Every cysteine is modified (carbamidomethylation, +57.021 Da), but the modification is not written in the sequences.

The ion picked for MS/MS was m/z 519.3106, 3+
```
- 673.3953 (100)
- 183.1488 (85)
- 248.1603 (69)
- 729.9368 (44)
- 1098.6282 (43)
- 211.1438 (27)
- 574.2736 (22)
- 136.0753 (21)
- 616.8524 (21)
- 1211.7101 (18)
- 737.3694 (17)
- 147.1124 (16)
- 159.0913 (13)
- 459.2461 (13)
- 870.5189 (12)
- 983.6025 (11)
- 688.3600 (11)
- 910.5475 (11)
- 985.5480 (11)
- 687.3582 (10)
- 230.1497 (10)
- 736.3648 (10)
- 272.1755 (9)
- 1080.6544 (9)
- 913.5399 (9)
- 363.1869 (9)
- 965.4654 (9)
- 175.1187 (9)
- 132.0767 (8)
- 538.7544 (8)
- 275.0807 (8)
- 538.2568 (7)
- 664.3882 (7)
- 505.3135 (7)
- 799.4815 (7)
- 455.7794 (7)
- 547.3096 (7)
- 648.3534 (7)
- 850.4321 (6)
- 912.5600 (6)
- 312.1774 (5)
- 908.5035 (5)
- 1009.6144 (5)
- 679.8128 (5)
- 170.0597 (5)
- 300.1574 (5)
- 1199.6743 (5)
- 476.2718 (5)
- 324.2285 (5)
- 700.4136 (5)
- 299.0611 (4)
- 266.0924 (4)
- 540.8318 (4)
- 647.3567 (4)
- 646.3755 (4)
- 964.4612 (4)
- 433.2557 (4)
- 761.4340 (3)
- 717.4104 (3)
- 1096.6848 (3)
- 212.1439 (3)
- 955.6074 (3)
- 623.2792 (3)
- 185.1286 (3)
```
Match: PILYRPVAVALDTK - very strong, 99%
Mods: none; Chemical formula: C73H122N18O19; Intensity explained: 61%; Backbone bonds with an ion: 11 of 13; Cleavage: one end was not made by the enzyme
Peaks accounted for:
y1	147.1124
y2	248.1603
y3	363.1869
y4	476.2718
y5	547.3096
y6	646.3755
y7	717.4104
y9	913.5399
y11++	616.8524
y12++	673.3953
y13++	729.9368
b2	211.1438
b3	324.2285
b8	910.5475
b8++	455.7794
b9	1009.6144
b9++	505.3135
b10	1080.6544
b10++	540.8318
y2-H2O	230.1497
y4-NH3	459.2461
y12-H2O++	664.3882
a2	183.1488
internal AL	185.1286
internal ALD	300.1574
internal LYR	433.2557
immonium Y	136.0753

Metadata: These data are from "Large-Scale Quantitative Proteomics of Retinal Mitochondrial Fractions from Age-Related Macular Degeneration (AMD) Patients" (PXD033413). This one is from Homo sapiens. Recorded for this sample: material: retinal pigment epithelium, organelle-enriched fraction; clinical group: early AMD (Minnesota Grading System stage 2). Digestion of the proteins employed trypsin. The instrument used was Orbitrap Fusion Lumos.